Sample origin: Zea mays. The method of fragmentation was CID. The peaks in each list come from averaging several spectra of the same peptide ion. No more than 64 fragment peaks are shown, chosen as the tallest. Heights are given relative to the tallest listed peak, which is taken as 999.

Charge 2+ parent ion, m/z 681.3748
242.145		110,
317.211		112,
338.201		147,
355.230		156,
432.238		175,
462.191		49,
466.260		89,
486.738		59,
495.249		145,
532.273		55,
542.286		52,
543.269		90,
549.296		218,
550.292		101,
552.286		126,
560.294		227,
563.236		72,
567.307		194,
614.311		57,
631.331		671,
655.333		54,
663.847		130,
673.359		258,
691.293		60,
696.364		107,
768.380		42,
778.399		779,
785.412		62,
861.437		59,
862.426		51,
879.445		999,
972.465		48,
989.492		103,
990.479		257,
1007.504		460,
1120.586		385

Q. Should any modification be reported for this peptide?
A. No.

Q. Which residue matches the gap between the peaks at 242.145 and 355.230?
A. The step is 113.085; leucine or isoleucine (L/I) has residue mass 113.084 and matches it.

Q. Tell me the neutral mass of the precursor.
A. In daltons, 1360.735, from (m/z − 1.00728) × 2.

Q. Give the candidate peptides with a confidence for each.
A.
  QLLQTFAQDLGK [0.99]

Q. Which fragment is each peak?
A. {"242.145": "b2", "317.211": "y3", "338.201": "b3-NH3", "355.230": "b3", "432.238": "y4", "462.191": "internal FAQD", "466.260": "b4-NH3", "495.249": "y9-H2O++", "542.286": "y5-H2O", "543.269": "y5-NH3", "552.286": "y10-NH3++", "560.294": "y5", "567.307": "b5-NH3", "614.311": "y6-NH3", "631.331": "y6", "778.399": "y7", "785.412": "b7-NH3", "861.437": "y8-H2O", "862.426": "y8-NH3", "879.445": "y8", "989.492": "y9-H2O", "990.479": "y9-NH3", "1007.504": "y9", "1120.586": "y10"}

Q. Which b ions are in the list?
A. b2 and b3.

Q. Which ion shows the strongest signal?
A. At m/z 879.445 the ion is y8, which denotes the last 8 residues (TFAQDLGK), charge 1+.

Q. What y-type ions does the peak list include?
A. y3, y4, y5, y6, y7, y8, y9 and y10.